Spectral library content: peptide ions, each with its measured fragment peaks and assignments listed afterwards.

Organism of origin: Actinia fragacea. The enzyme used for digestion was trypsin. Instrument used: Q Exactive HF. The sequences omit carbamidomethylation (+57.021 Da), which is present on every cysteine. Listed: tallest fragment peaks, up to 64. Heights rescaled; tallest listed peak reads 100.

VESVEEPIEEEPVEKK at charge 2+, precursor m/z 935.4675
102.055 4 Imm-E
129.102 9 y1-H2O
147.112 7 y1
159.112 9 int(SV-CO)
187.107 6 int(SV)
199.070 3
201.123 17 a2
211.143 3 int(PI)
229.118 34 b2
240.133 8
259.091 10 int(EE)
275.207 9 y2
298.139 35 b3-H2O
316.149 34 b3
326.169 4 int(EPV)
340.149 4 int(VEE-H2O)
358.159 8 int(VEE)
369.211 7
386.238 3 y3-H2O
387.221 6 y3-NH3
397.207 17 b4-H2O
404.249 5 y3
415.217 5 b4
422.884 3
427.181 10
445.192 15 int(ESVE)
454.265 9 int(PVEK)
469.228 5 int(EEPI)
526.251 10 b5-H2O
544.259 6 b5
556.222 5
574.231 5
598.269 7 int(PIEEE)
599.319 8 y10^2
599.817 12 y10^2+i
600.369 33 y5
654.837 5 y11-H2O^2
673.301 5 b6
711.399 3 y6-H2O
728.862 4
729.410 8 y6
794.390 5
821.411 9 y14^2
821.917 11 y14^2+i
858.449 8 y7
923.432 6
926.953 4 precursor-NH3^2
969.480 3 y8-H2O
987.500 12 y8
1012.482 4 b9
1051.523 5
1100.576 6 y9
1179.625 4 y10-H2O
1180.620 6
1197.633 100 y10
1198.792 4
1308.661 7 y11-H2O
1309.661 9 y11-H2O+i
1326.671 20 y11
1437.704 6 y12-H2O
1455.717 26 y12
1554.784 4 y13
1641.808 7 y14
1642.806 8 y14+i
Reliability: 99%

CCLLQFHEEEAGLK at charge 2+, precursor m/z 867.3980
101.071 3 Imm-Q
104.053 5
110.071 3 Imm-H
129.102 19 y1-H2O
130.086 4 y1-NH3
133.042 7 a1
147.112 11 y1
175.118 5
178.064 8
214.118 5
229.080 3
229.093 49
289.131 3
296.124 7
317.218 4 y3
321.068 18 b2
327.202 4
328.160 3
332.138 11
343.106 8
343.142 8
345.212 5
359.173 5
360.132 100
388.254 4 y4
406.157 3 a3
428.195 7
434.151 23 b3
445.221 5
456.189 9
459.199 4
473.216 42
523.216 4
527.263 3
538.232 3
547.236 4 b4
555.258 7
567.286 5
572.283 10
629.311 4 y6-NH3
629.809 4
666.352 6
678.336 3
765.418 3
775.380 5 y7
786.869 4
857.880 4
858.391 5 precursor-H2O^2
858.887 8 precursor-NH3^2
894.464 4
912.439 13 y8
1054.493 5
1055.498 8
1056.497 10
1059.503 11 y9
1168.576 3
1169.568 5
1170.546 6 y10-NH3
1187.563 14 y10
1300.650 9 y11
1329.612 8
1413.726 4 y12
1443.634 4
1444.641 12
Reliability: 90%

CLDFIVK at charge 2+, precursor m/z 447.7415
102.001 5
102.055 4
110.071 6
116.016 6
120.081 30 Imm-F
129.102 36 y1-H2O
130.086 33 y1-NH3
133.043 42 a1
136.075 11
144.011 7
147.112 53 y1
149.023 13
155.117 12
157.133 5
159.091 3
161.037 9
167.033 4
167.055 5
175.118 5
183.113 7
183.149 6
185.091 3
185.164 5
187.144 5
200.139 11
201.105 7
210.466 5
217.136 7
228.116 4
228.170 6 y2-H2O
229.100 33
233.164 5 int(FI-CO)
235.107 9 int(DF-CO)
245.131 4
246.126 100 a2
246.180 46 y2
257.094 6
261.159 9 int(FI)
263.102 30 int(DF)
263.138 14
274.121 11 b2
348.190 3
359.027 4
359.263 10 y3
360.027 6
361.024 23
372.121 5
376.185 42 int(LDF)
389.147 28 b3
438.733 7 precursor-H2O^2
461.274 3
475.252 11 int(DFIV)
482.259 3
489.269 4 int(LDFI)
506.331 18 y4
508.220 8 a4
518.205 6 b4-H2O
536.215 14 b4
621.358 56 y5
631.288 4 b5-H2O
633.366 3
668.336 6
710.325 4
734.442 18 y6
Reliability: 99%